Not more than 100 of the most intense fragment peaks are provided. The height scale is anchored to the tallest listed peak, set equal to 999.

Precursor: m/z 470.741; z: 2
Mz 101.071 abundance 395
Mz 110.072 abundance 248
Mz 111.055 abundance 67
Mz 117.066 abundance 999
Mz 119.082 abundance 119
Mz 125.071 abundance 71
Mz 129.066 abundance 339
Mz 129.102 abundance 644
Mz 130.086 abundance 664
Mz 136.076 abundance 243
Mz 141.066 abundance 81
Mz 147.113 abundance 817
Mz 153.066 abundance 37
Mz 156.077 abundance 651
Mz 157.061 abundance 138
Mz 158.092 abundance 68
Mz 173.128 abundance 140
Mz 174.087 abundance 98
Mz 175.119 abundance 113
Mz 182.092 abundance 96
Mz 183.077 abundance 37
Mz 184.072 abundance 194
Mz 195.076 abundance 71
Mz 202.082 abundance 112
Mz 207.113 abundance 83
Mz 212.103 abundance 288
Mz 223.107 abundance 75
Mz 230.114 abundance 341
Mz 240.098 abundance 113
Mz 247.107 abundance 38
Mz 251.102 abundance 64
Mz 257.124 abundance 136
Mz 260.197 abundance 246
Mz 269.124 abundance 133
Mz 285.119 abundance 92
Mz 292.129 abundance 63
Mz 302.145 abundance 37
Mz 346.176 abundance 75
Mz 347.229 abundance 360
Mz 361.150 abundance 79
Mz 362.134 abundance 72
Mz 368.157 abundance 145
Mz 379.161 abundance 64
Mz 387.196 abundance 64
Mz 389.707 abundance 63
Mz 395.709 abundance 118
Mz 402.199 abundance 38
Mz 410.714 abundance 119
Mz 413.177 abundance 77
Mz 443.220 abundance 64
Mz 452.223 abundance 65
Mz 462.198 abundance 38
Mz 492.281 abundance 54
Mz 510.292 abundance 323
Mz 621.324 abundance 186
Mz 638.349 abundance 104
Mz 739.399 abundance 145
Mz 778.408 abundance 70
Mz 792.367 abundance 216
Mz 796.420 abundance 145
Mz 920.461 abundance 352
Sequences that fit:
#1 GSGTQYSLK	99%
Modifications: none | Matched intensity: 63% | Backbone bonds with an ion: 7 of 8 | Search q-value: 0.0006 | Order taken from the database: G1-S2
What each peak is: imm. Q at 101.071, a2 at 117.066, y1-H2O at 129.102, y1-NH3 at 130.086, imm. Y at 136.076, y1 at 147.113, a3 at 174.087, b3-H2O at 184.072, b3 at 202.082, internal-TQ-H2O at 212.103, internal-YS-CO at 223.107, internal-TQ at 230.114, internal-YS at 251.102, y2 at 260.197, b4-H2O at 285.119, internal-QY at 292.129, y3 at 347.229, internal-QYS-H2O at 361.150, internal-QYS at 379.161, y7-H2O(2+) at 389.707, b5-H2O at 413.177, y4-H2O at 492.281, y4 at 510.292, y5-NH3 at 621.324, y5 at 638.349, y6 at 739.399, y7-H2O at 778.408, y7 at 796.420

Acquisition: Sample origin: Rattus norvegicus. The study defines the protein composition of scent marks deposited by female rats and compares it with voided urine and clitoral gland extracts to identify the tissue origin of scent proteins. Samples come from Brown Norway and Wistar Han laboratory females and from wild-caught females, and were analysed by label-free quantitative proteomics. Experimental condition: method: nanoLC-MS/MS, data-dependent acquisition, label-free. Digestion protease: trypsin.